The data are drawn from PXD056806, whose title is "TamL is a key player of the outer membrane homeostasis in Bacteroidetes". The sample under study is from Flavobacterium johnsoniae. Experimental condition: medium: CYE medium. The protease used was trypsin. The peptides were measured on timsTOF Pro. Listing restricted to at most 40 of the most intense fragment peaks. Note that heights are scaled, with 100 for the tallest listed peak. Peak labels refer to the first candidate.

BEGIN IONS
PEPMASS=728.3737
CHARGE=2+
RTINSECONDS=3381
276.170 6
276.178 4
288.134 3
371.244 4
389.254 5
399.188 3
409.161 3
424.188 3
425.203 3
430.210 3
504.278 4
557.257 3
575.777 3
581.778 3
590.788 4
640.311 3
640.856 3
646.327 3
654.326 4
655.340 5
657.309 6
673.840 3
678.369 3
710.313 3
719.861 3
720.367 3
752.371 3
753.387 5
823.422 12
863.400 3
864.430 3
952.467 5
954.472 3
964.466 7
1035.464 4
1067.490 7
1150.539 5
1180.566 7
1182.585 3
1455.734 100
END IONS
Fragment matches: 425.20 [y(3)] | 752.37 [y(6)] | 823.42 [y(7)] | 952.47 [y(8)] | 1067.49 [y(9)] | 1180.57 [y(10)] | 590.79 [y(10)^2] | 276.17 [b(2)] | 389.25 [b(3)] | 504.28 [b(4)] | 581.78 [y(10)-H2O^2] | 646.33 [y(11)-NH3^2] | 371.24 [b(3)-H2O] | 719.86 [precursor-NH3^2] | 1455.73 [precursor] | 720.37 [precursor-NH3^2 isotope]
Likeliest peptide: FKLDEAVEVYDK (prob. 99%)
Elemental formula: C67H102N14O22; Calculated mass: 1454.7293 Da; Mass error: +2.4 ppm; Bonds covered: 6 of 11; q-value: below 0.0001